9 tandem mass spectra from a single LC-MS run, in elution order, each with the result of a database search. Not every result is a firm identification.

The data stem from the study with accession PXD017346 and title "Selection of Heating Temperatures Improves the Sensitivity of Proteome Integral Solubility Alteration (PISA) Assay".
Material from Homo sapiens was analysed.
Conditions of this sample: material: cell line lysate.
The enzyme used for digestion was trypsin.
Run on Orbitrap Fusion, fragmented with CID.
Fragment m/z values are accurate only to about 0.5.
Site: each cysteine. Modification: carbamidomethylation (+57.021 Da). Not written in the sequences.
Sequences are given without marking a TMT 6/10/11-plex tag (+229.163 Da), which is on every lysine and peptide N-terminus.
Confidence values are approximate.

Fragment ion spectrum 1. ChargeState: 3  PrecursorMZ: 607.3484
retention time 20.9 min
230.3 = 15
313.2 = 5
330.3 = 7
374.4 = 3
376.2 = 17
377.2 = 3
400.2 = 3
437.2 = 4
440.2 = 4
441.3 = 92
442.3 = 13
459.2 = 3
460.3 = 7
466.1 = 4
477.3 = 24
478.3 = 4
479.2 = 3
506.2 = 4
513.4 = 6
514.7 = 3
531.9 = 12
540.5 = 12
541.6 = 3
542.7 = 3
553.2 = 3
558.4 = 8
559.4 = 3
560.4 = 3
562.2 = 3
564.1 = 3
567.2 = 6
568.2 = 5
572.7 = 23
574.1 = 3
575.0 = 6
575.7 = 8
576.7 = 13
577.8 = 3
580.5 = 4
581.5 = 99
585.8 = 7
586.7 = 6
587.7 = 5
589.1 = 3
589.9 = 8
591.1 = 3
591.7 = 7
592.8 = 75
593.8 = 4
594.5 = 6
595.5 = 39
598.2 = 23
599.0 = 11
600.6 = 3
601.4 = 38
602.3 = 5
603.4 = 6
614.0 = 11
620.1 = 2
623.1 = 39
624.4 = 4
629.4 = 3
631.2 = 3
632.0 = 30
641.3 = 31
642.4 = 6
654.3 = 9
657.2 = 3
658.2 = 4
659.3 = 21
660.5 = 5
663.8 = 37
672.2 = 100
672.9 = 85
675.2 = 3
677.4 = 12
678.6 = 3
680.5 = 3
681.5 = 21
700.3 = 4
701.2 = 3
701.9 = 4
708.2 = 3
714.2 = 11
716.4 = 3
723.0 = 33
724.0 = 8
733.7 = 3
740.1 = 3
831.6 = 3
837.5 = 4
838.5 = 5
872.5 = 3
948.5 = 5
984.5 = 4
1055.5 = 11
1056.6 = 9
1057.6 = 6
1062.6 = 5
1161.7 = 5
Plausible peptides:
* STGGAPTFNVT(-h2o)VTK (probable)
Elemental formula: C76[13C]8H136N18[15N]2O24; Bonds covered: 9 of 13; Residues whose order the peaks leave open: S1-T2, G3-A5, T7-F8
What each peak is:
376.2  y1
477.3  y2
659.3  y4
872.5  y6
701.9  y12^2
603.4  b5
700.3  b6
948.5  b8
1062.6  b9
531.9  b9^2
1161.7  b10
581.5  b10^2
623.1  b11^2
672.2  b12^2
723.0  b13^2
614.0  b11-18^2
601.4  precursor-18^3
377.2  y1 13C
478.3  y2 13C
660.5  y4 13C

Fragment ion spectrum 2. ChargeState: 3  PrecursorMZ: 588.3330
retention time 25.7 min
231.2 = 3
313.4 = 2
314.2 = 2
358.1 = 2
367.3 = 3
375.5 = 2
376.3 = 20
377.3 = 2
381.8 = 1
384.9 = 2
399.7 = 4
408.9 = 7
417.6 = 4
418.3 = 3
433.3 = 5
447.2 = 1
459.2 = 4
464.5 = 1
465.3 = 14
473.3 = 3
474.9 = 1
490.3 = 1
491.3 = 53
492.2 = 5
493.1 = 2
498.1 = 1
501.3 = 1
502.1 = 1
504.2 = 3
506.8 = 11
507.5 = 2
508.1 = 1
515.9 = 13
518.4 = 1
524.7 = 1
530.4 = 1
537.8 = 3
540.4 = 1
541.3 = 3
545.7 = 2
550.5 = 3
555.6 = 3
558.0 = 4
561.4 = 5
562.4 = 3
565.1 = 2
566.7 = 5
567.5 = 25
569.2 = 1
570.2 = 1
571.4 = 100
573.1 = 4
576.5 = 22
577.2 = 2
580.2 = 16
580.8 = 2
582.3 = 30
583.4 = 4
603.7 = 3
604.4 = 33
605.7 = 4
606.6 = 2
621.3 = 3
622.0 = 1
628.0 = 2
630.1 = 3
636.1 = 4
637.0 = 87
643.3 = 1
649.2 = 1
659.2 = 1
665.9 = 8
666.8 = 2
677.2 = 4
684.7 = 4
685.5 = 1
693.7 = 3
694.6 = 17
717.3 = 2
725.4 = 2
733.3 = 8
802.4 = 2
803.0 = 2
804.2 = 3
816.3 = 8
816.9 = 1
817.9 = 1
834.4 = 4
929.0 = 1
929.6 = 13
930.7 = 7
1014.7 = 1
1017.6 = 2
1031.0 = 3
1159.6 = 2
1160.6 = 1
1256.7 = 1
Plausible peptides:
* PESSSVLTELDK (confident)
Elemental formula: C71[13C]8H133N15[15N]2O27; Bonds covered: 6 of 11; Residues whose order the peaks leave open: P1-S4, S5-L7
What each peak is:
376.3  y1
491.3  y2
604.4  y3
733.3  y4
367.3  y4^2
834.4  y5
567.5  y8^2
929.6  b7
515.9  b8^2
580.2  b9^2
637.0  b10^2
694.6  b11^2
473.3  y2-18
506.8  b8-18^2
571.4  b9-18^2
465.3  b7^2 or y6-18^2
582.3  precursor-18^3
377.3  y1 13C
492.2  y2 13C
930.7  b7 13C

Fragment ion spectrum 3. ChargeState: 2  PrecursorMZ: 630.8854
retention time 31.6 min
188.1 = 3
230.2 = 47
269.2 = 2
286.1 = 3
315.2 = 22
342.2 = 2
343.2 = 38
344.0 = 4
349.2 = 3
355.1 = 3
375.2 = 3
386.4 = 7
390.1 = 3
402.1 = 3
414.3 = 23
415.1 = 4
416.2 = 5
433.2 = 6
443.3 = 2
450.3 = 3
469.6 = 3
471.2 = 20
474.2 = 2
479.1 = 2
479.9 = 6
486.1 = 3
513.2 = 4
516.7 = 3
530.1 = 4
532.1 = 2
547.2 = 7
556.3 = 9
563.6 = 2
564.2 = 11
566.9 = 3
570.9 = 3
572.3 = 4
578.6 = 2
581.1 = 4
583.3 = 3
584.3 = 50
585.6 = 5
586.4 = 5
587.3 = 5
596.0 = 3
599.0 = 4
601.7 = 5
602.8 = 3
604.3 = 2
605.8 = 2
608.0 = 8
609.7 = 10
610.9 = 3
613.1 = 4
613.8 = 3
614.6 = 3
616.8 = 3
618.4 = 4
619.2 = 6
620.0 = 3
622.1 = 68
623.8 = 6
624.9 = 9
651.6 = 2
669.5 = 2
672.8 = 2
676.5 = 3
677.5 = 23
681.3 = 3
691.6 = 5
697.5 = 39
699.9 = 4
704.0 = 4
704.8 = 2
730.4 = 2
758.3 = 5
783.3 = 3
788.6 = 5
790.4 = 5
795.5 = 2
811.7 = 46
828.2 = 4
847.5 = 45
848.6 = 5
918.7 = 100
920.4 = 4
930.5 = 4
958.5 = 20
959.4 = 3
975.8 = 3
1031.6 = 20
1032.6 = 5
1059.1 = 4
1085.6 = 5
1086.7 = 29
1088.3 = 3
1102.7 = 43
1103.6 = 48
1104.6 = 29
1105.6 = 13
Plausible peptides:
* LAGIINFQR (confident)
Elemental formula: C55[13C]4H98N15[15N]O14; Bonds covered: 8 of 8; Residues whose order the peaks leave open: none
What each peak is:
450.3  y3
564.2  y4
677.5  y5
847.5  y7
918.7  y8
343.2  b1
414.3  b2
471.2  b3
584.3  b4
697.5  b5
811.7  b6
958.5  b7
1086.7  b8
315.2  a1
443.3  a3
622.1  precursor-18^2
415.1  b2 13C
848.6  y7 13C
959.4  b7 13C

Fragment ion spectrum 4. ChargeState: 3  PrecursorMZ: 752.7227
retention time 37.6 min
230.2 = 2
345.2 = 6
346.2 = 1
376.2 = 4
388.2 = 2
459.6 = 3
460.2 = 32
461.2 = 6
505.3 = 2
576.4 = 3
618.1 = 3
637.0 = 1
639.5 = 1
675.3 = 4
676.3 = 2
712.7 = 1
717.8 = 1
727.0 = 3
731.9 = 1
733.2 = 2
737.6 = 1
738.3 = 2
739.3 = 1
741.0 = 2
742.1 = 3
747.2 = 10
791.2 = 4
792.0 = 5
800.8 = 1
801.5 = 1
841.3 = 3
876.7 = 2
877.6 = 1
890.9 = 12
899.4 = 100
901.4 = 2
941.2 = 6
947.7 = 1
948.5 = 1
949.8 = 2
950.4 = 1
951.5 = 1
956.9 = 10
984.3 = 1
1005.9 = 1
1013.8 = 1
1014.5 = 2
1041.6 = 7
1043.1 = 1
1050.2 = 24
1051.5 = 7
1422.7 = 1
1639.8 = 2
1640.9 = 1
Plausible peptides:
* DDPVTNLNNAFEVAEK with a sodium ion in place of a proton (+21.982 Da) (unlocalised) (probable)
What each peak is:
376.2  y1
576.4  y3
675.3  y4
899.4  y14^2
956.9  y15^2
345.2  b1
460.2  b2
791.2  b12^2
876.7  b14^2
941.2  b15^2
890.9  y14-17^2
461.2  b2 13C
676.3  y4 13C

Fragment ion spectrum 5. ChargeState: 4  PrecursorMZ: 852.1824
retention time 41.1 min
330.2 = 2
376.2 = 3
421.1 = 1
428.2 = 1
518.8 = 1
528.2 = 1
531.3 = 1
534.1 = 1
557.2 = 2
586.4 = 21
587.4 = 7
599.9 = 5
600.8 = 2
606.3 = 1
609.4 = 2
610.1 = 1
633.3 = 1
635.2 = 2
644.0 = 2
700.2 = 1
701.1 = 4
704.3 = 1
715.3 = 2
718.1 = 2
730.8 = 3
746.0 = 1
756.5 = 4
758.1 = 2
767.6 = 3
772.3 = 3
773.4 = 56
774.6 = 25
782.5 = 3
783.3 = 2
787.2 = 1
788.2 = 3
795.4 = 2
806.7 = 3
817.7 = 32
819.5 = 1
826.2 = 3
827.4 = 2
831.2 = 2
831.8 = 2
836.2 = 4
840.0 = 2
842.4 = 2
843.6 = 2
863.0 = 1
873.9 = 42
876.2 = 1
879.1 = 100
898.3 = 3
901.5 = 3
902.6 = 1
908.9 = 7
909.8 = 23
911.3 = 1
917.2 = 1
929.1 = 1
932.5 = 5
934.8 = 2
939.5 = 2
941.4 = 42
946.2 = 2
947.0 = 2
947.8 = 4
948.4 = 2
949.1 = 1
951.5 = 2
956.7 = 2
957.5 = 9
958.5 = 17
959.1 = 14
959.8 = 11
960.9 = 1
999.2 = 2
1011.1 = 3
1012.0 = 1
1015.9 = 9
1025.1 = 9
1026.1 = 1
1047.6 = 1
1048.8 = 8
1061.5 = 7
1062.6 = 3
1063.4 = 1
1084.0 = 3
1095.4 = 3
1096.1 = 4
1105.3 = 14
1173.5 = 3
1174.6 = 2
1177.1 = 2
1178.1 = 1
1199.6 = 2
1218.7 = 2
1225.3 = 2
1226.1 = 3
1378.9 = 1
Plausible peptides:
* VVETDPSPYCIVAPDTVIHCEGEPIK and a sodium ion in place of a proton (+21.982 Da), position not fixed by the fragments (probable)
What each peak is:
376.2  y1
586.4  y3
772.3  y5
901.5  y6
1061.5  y7
599.9  y8^2
873.9  y13^2
908.9  y14^2
958.5  y15^2
773.4  b5
957.5  b7
587.4  y3 13C
902.6  y6 13C
1062.6  y7 13C

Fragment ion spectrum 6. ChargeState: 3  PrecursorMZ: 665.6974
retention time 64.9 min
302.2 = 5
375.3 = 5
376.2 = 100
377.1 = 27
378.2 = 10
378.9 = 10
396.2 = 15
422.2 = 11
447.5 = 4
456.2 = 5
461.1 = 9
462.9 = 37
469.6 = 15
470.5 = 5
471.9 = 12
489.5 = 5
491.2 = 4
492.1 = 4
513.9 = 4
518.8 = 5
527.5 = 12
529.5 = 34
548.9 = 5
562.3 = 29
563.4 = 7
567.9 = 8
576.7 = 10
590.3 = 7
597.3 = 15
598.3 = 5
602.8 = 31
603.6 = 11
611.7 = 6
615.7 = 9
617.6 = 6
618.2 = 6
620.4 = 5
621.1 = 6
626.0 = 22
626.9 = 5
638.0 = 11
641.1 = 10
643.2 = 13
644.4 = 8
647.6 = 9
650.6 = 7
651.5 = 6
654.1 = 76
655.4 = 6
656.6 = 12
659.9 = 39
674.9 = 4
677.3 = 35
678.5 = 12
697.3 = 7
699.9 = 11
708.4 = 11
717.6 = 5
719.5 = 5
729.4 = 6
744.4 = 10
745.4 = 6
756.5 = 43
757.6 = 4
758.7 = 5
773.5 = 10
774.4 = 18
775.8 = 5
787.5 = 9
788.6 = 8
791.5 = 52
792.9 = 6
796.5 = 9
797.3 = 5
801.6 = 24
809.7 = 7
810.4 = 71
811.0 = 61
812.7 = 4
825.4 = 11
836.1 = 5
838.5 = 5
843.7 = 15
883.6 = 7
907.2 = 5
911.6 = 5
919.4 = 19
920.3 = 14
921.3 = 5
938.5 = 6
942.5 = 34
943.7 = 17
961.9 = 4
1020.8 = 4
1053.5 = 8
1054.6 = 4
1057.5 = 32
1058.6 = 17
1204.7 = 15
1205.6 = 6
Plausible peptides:
* LNWLSVDFNN(deam)WK (probable)
Elemental formula: C89[13C]8H141N19[15N]2O24; Bonds covered: 8 of 11; Residues whose order the peaks leave open: L1-L4
What each peak is:
376.2  y1
562.3  y2
677.3  y3
791.5  y4
396.2  y4^2
938.5  y5
1053.5  y6
527.5  y6^2
576.7  y7^2
620.4  y8^2
756.5  b4
942.5  b6
471.9  b6^2
1057.5  b7
529.5  b7^2
1204.7  b8
602.8  b8^2
810.4  b11^2
773.5  y4-18
774.4  y4-17
825.4  b5-18
462.9  b6-18^2
708.4  b10-18^2
377.1  y1 13C
563.4  y2 13C
678.5  y3 13C
757.6  b4 13C
943.7  b6 13C
1054.6  y6 13C
1058.6  b7 13C
1205.6  b8 13C

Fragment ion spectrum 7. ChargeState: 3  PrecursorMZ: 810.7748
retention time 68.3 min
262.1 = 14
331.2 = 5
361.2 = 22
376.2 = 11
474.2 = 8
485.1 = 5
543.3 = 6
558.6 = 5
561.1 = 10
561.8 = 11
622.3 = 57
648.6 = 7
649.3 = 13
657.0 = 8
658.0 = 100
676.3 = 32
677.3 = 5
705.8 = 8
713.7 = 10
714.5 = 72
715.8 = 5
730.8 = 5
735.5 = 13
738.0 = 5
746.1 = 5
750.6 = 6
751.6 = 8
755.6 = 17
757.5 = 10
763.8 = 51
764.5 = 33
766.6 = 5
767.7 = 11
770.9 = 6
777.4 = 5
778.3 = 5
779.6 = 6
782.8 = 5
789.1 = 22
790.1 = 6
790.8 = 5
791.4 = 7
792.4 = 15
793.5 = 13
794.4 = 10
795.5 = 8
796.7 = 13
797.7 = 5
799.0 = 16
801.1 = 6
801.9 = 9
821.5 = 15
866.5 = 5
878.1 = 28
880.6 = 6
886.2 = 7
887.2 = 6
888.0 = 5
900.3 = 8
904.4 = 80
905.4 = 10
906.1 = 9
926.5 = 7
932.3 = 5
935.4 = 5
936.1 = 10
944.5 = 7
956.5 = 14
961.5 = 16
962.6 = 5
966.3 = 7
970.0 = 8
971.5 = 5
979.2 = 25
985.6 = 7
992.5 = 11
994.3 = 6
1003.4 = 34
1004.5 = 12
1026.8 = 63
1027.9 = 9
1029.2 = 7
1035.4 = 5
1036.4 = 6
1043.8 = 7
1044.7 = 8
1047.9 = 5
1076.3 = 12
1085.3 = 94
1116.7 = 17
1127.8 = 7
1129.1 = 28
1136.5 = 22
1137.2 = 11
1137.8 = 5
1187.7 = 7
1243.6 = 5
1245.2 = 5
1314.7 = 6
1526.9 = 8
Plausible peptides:
* TPESFLGPNAALVDLDSLVSR (confident)
Elemental formula: C105[13C]4H177N26[15N]O35; Bonds covered: 12 of 20; Residues whose order the peaks leave open: P2-F5, L6-G7, P8-A10, V13-D14, D16-S17
What each peak is:
262.1  y2
361.2  y3
474.2  y4
676.3  y6
1003.4  y9
1187.7  y11
735.5  y14^2
331.2  b1
791.4  b5
961.5  b7
1243.6  b10
622.3  b10^2
1314.7  b11
658.0  b11^2
714.5  b12^2
821.5  b14^2
878.1  b15^2
979.2  b17^2
1085.3  b19^2
1129.1  b20^2
543.3  y5-18
985.6  y9-18
926.5  b16-18^2
970.0  b17-18^2
1026.8  b18-18^2
1076.3  b19-18^2
763.8  y15^2 or b13^2
904.4  y8 or b6
1526.9  y15 or b13
677.3  y6 13C
962.6  b7 13C
1004.5  y9 13C

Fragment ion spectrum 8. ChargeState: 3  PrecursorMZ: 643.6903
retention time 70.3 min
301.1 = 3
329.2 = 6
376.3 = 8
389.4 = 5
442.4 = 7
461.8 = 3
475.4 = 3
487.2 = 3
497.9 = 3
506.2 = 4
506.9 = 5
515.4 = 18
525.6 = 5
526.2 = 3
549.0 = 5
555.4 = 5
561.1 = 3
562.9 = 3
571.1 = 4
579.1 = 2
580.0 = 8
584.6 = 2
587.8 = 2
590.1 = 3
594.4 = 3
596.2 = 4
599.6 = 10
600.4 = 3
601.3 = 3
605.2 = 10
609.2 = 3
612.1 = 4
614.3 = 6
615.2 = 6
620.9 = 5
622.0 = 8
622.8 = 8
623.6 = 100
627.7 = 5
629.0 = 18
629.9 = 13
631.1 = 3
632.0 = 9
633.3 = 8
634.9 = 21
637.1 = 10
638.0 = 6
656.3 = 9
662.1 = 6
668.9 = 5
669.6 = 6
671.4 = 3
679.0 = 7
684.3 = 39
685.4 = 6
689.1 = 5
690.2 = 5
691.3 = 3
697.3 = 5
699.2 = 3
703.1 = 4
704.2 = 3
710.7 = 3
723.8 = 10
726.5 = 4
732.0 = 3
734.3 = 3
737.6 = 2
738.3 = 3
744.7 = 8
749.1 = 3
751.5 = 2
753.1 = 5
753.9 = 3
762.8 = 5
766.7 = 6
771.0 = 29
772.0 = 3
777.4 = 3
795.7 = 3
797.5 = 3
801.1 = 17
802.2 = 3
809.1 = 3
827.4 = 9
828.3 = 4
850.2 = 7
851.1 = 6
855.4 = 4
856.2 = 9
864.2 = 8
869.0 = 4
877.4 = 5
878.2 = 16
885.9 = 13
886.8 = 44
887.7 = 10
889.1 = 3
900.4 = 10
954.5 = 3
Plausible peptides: no peptide assigned

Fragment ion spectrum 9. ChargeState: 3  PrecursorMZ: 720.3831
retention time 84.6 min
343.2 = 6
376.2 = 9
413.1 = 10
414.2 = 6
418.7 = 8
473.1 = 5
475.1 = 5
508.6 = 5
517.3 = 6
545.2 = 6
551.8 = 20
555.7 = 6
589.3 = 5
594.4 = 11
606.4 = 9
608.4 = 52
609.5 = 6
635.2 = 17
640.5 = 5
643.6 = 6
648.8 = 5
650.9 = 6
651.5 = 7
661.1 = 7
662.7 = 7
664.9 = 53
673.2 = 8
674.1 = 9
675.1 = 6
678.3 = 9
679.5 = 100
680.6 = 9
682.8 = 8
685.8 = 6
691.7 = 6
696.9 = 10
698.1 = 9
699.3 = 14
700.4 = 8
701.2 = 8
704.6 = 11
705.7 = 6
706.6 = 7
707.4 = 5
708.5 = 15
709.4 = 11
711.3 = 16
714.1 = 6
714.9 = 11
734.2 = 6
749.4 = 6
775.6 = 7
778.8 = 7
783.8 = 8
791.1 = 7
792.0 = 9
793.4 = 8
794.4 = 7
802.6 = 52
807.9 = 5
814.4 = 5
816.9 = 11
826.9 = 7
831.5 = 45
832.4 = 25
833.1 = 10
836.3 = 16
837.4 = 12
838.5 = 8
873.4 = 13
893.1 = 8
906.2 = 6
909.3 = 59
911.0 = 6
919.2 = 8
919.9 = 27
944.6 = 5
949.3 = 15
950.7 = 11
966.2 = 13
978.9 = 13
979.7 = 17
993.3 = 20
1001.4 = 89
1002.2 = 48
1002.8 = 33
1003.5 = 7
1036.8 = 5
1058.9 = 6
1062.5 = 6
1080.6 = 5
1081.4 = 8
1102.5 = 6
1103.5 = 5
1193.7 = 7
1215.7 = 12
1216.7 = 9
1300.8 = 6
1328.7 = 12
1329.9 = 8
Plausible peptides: no reliable match